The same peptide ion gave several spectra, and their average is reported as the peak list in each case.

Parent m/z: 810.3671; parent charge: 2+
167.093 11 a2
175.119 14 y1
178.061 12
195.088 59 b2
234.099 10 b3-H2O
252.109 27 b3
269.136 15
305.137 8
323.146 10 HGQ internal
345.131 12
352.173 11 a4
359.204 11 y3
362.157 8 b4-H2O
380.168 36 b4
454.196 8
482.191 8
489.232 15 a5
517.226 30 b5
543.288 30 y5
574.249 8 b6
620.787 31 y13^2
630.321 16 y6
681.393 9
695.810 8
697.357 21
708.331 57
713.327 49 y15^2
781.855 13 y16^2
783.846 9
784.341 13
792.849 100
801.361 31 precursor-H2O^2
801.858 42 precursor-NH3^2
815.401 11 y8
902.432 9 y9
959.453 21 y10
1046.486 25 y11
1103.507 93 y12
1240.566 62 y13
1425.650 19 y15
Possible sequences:
* GHGQHGSGSGQSPSPSR [very high, 99%]
PTMs: none
Theoretical neutral mass: 1618.7196 Da
Bonds covered: 13 of 16
Protein match: Hornerin (HRNR, Q86YZ3)
Order not fixed by the main ion series: G10-Q11, P13-S14, P15-S16

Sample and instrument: The sample analysed here came from Homo sapiens. Fragmentation was carried out by HCD.